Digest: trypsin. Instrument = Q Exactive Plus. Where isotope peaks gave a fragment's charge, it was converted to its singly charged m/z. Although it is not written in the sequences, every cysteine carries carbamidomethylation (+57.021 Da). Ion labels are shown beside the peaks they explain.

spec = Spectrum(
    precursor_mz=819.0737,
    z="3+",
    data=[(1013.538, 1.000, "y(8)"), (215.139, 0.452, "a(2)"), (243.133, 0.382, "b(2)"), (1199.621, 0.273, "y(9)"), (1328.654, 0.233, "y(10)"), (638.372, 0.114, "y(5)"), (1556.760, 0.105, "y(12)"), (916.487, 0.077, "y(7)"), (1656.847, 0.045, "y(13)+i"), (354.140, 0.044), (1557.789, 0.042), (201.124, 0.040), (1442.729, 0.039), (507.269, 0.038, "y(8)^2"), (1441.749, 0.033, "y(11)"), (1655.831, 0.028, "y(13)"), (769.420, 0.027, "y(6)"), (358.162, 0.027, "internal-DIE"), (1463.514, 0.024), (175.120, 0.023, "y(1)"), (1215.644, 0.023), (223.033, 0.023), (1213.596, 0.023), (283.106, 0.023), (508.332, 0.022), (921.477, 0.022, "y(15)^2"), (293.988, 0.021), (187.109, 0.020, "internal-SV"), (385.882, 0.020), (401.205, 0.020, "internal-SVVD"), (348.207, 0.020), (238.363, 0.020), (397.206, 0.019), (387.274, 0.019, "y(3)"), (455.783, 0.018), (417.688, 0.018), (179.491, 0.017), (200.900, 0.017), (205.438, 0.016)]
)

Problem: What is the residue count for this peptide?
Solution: The peptide has 21 residues.

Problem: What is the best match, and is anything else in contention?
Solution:
- LEENGASVVDIEWPFMHNLVR, 0.99

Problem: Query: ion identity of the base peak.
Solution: The peak at m/z 1013.538 is y(8): the last 8 residues (PFMHNLVR), charge 1+.